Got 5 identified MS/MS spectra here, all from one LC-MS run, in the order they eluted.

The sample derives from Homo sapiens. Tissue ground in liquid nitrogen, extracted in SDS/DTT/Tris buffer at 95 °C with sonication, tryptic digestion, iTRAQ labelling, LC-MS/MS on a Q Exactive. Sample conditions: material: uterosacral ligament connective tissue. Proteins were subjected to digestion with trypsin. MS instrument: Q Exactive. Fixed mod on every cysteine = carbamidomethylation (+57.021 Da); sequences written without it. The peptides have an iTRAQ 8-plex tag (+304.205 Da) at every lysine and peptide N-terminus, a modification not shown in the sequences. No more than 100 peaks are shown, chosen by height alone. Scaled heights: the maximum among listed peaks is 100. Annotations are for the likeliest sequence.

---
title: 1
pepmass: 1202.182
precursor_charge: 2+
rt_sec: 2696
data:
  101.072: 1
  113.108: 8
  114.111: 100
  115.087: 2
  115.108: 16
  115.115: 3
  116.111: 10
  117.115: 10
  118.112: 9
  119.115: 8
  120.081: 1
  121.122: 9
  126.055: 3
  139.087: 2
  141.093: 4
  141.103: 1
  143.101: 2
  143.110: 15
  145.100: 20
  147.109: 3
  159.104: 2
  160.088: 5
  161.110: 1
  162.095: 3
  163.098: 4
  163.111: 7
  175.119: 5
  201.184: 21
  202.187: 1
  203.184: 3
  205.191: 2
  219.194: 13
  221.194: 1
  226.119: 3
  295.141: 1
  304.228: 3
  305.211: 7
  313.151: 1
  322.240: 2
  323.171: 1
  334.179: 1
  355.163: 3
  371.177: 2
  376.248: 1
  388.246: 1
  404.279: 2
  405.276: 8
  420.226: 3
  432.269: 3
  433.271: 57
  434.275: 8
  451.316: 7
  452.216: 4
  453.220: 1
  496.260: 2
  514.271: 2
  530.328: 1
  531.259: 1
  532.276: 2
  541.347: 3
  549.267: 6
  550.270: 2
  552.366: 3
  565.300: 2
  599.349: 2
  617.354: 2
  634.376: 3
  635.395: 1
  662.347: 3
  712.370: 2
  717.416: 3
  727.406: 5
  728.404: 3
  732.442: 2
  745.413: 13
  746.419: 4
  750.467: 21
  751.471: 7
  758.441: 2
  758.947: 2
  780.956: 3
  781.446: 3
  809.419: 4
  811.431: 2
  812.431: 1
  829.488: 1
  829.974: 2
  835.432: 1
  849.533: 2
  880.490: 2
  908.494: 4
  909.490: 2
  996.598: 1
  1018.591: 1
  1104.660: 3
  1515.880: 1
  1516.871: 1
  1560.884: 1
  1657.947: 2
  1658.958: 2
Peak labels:
101.072  imm(Q)
113.108  reporter
114.111  reporter
115.108  reporter
115.115  reporter
116.111  reporter
117.115  reporter
118.112  reporter
119.115  reporter
121.122  reporter
295.141  internal PSQ-H2O
305.211  whole tag
313.151  internal PSQ
323.171  internal QPP
355.163  internal PQE
405.276  a1
420.226  internal QPPP
433.271  b1
434.275  b1 iso1
451.316  y1
452.216  internal PPQE
453.220  internal PPQE iso1
530.328  b2
549.267  internal PPPQE
550.270  internal PPPQE iso1
552.366  y2
565.300  internal PPQEI
599.349  b3-H2O
617.354  b3
635.395  y3-H2O
662.347  internal PPPQEI
712.370  internal PPQEIF
717.416  a4
727.406  b4-H2O
728.404  b4-H2O iso1
732.442  y4-H2O
745.413  b4
746.419  b4 iso1
750.467  y4
751.471  y4 iso1
780.956  y11++
829.488  y12++
849.533  y5
996.598  y6
1560.884  y11
1657.947  y12
1658.958  y12 iso1
Candidate: QPSQPPPQEIFVPTTK isolated at M+1 (confident)
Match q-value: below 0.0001
Species: Homo sapiens
Observed mass: 2402.349 Da (M+1 peak)
Residues the ladder does not order: P6-I10, P13-T14

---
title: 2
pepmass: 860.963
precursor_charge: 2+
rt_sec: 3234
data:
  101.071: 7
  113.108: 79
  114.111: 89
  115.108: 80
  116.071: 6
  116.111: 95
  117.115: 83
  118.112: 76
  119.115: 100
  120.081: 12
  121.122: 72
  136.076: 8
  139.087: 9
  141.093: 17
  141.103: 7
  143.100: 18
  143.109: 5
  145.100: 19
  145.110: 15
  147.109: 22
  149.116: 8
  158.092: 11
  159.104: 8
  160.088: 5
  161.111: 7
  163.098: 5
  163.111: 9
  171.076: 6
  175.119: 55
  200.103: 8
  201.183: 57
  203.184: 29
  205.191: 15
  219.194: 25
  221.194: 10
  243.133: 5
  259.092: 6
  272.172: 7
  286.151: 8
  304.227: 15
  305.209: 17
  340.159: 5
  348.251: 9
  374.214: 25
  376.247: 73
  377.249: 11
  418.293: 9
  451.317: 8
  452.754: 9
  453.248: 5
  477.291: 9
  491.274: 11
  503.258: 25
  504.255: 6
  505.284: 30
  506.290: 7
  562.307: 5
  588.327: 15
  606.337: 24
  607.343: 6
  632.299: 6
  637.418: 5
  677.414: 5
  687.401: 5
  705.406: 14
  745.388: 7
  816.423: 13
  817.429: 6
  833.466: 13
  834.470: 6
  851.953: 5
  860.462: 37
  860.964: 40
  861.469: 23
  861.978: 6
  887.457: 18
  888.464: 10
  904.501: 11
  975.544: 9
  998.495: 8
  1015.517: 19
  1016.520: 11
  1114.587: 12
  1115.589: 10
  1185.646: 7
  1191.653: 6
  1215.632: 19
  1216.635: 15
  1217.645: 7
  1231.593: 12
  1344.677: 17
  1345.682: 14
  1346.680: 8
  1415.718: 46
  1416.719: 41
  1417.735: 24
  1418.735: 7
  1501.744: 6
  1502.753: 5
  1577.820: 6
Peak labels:
101.071  imm(Q)
113.108  reporter
114.111  reporter
115.108  reporter
116.111  reporter
117.115  reporter
118.112  reporter
119.115  reporter
121.122  reporter
158.092  y1-NH3
175.119  y1
200.103  internal QA
243.133  internal LE
259.092  internal EE
286.151  y2-NH3
348.251  a1
374.214  y3
376.247  b1
377.249  b1 iso1
477.291  a2
503.258  y4
588.327  b3-H2O
606.337  b3
607.343  b3 iso1
632.299  y5
677.414  a4
687.401  b4-H2O
705.406  b4
745.388  y6
816.423  y7
817.429  y7 iso1
833.466  b5
834.470  b5 iso1
851.953  precursor-NH3++
860.462  precursor++
860.964  precursor++ iso1
861.469  precursor++ iso2
861.978  precursor++ iso3
887.457  y8
888.464  y8 iso1
904.501  b6
975.544  b7
998.495  y9-NH3
1015.517  y9
1016.520  y9 iso1
1114.587  y10
1115.589  y10 iso1
1215.632  y11
1216.635  y11 iso1
1217.645  y11 iso2
1344.677  y12
1345.682  y12 iso1
1346.680  y12 iso2
Candidate: AETVQAALEEAQR isolated at M+1 (confident)
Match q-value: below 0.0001
Species: Homo sapiens
Observed mass: 1719.911 Da (M+1 peak)
Residues the ladder does not order: A11-Q12

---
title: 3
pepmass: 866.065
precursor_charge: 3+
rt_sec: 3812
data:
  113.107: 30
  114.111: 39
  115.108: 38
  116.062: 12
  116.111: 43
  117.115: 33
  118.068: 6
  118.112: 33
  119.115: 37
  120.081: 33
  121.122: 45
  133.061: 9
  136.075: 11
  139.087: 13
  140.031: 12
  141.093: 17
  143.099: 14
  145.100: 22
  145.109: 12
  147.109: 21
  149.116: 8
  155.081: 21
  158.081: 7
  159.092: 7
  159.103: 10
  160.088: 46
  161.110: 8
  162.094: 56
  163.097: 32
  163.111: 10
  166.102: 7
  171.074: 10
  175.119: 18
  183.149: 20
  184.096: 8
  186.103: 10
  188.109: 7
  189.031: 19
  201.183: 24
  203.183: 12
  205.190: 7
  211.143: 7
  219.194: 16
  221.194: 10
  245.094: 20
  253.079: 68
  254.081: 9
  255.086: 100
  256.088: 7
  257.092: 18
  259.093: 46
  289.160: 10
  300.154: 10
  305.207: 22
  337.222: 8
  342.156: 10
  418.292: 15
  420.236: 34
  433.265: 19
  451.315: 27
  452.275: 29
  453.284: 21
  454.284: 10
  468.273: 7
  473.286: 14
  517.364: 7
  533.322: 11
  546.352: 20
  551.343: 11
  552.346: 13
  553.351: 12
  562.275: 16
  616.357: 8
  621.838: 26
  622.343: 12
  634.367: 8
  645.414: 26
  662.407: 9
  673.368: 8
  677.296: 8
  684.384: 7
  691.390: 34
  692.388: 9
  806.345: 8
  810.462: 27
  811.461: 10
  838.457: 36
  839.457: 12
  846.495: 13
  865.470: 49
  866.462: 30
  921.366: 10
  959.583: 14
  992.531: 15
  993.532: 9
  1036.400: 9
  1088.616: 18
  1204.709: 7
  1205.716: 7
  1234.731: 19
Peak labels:
113.107  reporter
114.111  reporter
115.108  reporter
116.111  reporter
117.115  reporter
118.112  reporter
119.115  reporter
121.122  reporter
175.119  y1
289.160  y2
420.236  b1
533.322  b2
562.275  y4
616.357  b3-H2O
634.367  b3
677.296  y5
691.390  b4
692.388  b4 iso1
806.345  y6
810.462  a5
811.461  a5 iso1
838.457  b5
839.457  b5 iso1
921.366  y7
992.531  b7
993.532  b7 iso1
1036.400  y8
Candidate: DLTGFPGPLNDQDN[+0.9840]EDCINR isolated at M+1 (probable)
Species: Homo sapiens
Observed mass: 2595.173 Da (M+1 peak)
Residues the ladder does not order: P6-G7, P8-Q12, C17-I18

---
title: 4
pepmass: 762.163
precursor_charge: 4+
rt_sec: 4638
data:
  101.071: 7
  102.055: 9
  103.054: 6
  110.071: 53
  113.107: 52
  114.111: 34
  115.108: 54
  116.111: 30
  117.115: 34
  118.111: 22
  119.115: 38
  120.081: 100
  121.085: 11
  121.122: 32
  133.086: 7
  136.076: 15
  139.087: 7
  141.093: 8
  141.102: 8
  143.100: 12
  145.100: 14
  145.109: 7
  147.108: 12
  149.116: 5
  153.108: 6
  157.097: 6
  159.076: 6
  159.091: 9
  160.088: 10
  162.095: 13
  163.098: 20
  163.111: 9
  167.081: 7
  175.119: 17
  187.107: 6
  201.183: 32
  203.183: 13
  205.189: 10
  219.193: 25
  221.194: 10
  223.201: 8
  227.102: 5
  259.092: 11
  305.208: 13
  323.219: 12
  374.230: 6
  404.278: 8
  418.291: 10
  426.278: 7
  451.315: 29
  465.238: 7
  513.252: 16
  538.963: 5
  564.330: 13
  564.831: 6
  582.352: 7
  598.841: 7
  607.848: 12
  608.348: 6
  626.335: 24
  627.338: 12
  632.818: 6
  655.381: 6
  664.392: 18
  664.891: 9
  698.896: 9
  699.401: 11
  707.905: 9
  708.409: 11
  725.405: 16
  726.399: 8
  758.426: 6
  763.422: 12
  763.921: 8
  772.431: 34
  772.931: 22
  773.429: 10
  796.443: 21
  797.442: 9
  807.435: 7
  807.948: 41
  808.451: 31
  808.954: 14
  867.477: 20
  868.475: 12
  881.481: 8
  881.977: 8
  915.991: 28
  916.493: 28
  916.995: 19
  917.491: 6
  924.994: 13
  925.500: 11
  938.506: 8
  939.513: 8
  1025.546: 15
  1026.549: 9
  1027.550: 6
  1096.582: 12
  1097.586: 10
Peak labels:
102.055  imm(E)
110.071  imm(H)
113.107  reporter
114.111  reporter
115.108  reporter
116.111  reporter
117.115  reporter
118.111  reporter
119.115  reporter
121.122  reporter
159.076  internal AS
175.119  y1
187.107  internal SV
426.278  b2++
513.252  y4
564.330  b4++
564.831  b4++ iso1
598.841  b5-H2O++
607.848  b5++
608.348  b5++ iso1
626.335  y5
627.338  y5 iso1
655.381  b6-H2O++
664.392  b6++
664.891  b6++ iso1
698.896  b7-H2O++
699.401  b7-NH3++
707.905  b7++
708.409  b7++ iso1
725.405  y6
772.431  b8++
772.931  b8++ iso1
773.429  b8++ iso2
796.443  y7
797.442  y7 iso1
807.948  b9++
808.451  b9++ iso1
808.954  b9++ iso2
867.477  y8
868.475  y8 iso1
881.481  b10++
881.977  b10++ iso1
915.991  b11-H2O++
916.493  b11-H2O++ iso1
916.995  b11-H2O++ iso2
917.491  b11-H2O++ iso3
924.994  b11++
925.500  b11++ iso1
938.506  y9
939.513  y9 iso1
1025.546  y10
1026.549  y10 iso1
1027.550  y10 iso2
1096.582  y11
1097.586  y11 iso1
Candidate: KNFESLSEAFSVASAAAVLSHNR isolated at M+2 (confident)
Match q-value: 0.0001
Species: Homo sapiens
Observed mass: 3044.623 Da (M+2 peak)
Residues the ladder does not order: K1-N2, F3-E4, S20-N22

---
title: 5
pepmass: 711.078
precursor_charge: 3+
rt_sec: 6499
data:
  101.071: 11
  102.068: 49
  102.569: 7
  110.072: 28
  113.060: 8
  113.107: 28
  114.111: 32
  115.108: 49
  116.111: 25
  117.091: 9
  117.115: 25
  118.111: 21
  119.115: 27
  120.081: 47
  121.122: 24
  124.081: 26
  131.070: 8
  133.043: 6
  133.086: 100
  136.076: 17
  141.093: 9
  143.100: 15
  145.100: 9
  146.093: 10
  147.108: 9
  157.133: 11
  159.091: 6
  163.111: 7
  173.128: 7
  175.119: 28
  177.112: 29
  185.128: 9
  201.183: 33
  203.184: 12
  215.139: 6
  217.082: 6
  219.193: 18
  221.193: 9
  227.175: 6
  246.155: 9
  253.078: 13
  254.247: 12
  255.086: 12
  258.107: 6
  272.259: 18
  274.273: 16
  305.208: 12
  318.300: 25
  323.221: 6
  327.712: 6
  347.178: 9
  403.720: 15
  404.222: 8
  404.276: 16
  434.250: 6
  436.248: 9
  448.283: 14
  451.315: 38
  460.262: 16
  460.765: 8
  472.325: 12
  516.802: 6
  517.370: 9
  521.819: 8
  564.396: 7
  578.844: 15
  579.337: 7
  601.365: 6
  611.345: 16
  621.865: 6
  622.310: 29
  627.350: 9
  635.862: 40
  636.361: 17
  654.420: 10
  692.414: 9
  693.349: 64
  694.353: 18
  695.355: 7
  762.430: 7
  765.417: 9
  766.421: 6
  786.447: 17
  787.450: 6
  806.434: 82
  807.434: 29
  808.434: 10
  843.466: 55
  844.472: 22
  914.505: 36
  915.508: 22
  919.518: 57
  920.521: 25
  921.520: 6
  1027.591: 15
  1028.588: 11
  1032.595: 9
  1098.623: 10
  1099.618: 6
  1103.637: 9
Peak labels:
101.071  imm(Q)
113.107  reporter
114.111  reporter
115.108  reporter
116.111  reporter
117.115  reporter
118.111  reporter
119.115  reporter
121.122  reporter
175.119  y1
246.155  y2
258.107  internal ADA
436.248  b1
472.325  y4
601.365  y5
622.310  b3
693.349  b4
694.353  b4 iso1
695.355  b4 iso2
786.447  y7
787.450  y7 iso1
806.434  b5
807.434  b5 iso1
808.434  b5 iso2
843.466  y8
844.472  y8 iso1
914.505  y9
915.508  y9 iso1
919.518  b6
920.521  b6 iso1
921.520  b6 iso2
1027.591  y10
1028.588  y10 iso1
1032.595  b7
1098.623  y11
1099.618  y11 iso1
1103.637  b8
Candidate: MADAIILAIAGGQELLAR isolated at M+1 (confident)
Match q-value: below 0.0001
Species: Homo sapiens
Observed mass: 2130.212 Da (M+1 peak)
Residues the ladder does not order: A2-D3, G12-Q13